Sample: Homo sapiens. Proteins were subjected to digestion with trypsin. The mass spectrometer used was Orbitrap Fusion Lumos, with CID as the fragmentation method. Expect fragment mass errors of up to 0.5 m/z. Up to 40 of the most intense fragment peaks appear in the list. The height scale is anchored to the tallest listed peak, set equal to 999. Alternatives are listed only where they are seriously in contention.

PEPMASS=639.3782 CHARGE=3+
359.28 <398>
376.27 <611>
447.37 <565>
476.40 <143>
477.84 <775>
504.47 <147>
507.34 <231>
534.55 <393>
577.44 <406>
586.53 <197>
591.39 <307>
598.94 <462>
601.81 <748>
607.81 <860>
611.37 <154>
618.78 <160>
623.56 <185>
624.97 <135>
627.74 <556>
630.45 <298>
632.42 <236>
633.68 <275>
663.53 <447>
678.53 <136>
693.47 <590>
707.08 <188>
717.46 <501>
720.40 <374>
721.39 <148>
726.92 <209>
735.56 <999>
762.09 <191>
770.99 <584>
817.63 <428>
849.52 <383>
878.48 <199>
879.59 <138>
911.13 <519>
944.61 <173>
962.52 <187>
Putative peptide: [+229.1629]-LFTILHLEESQK[+229.1629]
Confidence: 99%
Molecular formula: C83[13C]8H148N18[15N]2O24; Calculated monoisotopic mass: 1915.1184 Da; Matched intensity: 41%; Cleavages seen: 7 of 11; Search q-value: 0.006; Organism: Homo sapiens; Neutral mass: 1915.113 Da
Marked peaks: 477.84 = b6^2+, 376.27 = y1, 770.99 = b11^2+, 598.94 = b8^2+, 663.53 = y9^2+ or b9^2+, 817.63 = b5, 534.55 = b7^2+, 849.52 = y5, 720.40 = y4, 591.39 = y3 or b3, 633.68 = prec-H2O^3+, 762.09 = b11-H2O^2+, 707.08 = b10^2+, 962.52 = y6, 721.39 = y4 isotope, 504.47 = y2, 476.40 = y10^3+